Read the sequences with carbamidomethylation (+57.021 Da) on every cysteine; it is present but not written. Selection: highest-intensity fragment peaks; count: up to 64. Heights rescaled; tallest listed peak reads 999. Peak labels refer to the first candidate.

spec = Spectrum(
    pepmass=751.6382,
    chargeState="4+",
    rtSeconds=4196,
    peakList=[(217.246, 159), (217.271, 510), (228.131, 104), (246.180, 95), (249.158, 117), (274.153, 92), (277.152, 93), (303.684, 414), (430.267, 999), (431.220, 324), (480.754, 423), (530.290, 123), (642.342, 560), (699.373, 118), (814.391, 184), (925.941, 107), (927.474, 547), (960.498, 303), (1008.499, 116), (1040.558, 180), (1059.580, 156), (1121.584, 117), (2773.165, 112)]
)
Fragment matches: y2 at 246.180, y4 at 430.267, y6 at 642.342, y8 at 814.391, y9 at 927.474, y10 at 1040.558, b6++ at 431.220, b7 at 960.498, b7++ at 480.754, b8++ at 530.290, b15++ at 925.941
Interpretation: RLQHYYVVYGSQNNQLIIGDPDPSVK
Est. probability: 90%
Next best: -
Mods: none | Monoisotopic mass: 3002.5250 Da | Error: -0.4 ppm | Explained intensity: 65% | From protein: Peptide cleavage/export ABC transporter (IGS65_006450, A0AAX1K0V4) | Protein's organism: Streptococcus mutans

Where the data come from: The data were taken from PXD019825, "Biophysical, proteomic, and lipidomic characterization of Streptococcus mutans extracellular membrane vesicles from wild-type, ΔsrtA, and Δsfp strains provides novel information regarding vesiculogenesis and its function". Sample origin: Streptococcus mutans serotype C. Enzymatic digestion was performed using trypsin. Recorded on Q Exactive HF.